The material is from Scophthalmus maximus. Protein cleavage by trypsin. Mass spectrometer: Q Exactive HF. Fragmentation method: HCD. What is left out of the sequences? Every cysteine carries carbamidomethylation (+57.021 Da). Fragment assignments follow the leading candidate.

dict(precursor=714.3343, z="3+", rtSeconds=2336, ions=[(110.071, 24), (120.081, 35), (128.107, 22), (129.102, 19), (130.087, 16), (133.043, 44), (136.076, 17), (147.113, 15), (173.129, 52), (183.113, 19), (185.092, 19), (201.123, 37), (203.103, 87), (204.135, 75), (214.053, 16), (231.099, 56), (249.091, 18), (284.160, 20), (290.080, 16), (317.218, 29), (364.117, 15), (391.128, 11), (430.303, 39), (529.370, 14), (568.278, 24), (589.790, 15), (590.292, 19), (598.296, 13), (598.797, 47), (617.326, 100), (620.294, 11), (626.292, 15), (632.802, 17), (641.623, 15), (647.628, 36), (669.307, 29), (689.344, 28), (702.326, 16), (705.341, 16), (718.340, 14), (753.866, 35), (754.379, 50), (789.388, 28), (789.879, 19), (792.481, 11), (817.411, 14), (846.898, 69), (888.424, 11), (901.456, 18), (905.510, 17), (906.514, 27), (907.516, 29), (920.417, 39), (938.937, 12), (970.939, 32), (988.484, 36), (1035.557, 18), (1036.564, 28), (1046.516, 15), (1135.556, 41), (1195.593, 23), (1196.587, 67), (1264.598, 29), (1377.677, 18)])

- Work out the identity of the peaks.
  617.326 (y6) | 203.103 (internal TT) | 204.135 (y2) | 846.898 (y15²⁺) | 173.129 (a2) | 754.379 (y7) | 1135.556 (y10) | 920.417 (y16²⁺) | 201.123 (b2) | 647.628 (y17³⁺) | 988.484 (y9) | 753.866 (y13²⁺) | 120.081 (F immonium) | 970.939 (y17²⁺) | 1264.598 (y11) | 789.388 (y14²⁺) | 689.344 (y12²⁺) | 568.278 (y10²⁺) | 110.071 (H immonium) | 284.160 (b3-H2O) | 129.102 (y1-H2O) | 183.113 (b2-H2O) | 185.092 (internal TT-H2O) | 249.091 (internal TM(+15.99)) | 901.456 (y8) | 1377.677 (y12) | 632.802 (y11²⁺) | 130.087 (y1-NH3) | 147.113 (y1) | 364.117 (internal TM(+15.99)D) | 938.937 (y17-CH4SO²⁺)

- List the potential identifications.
  VTTM(+15.99)DAELEFSFHPNTTGK (confidence 99%)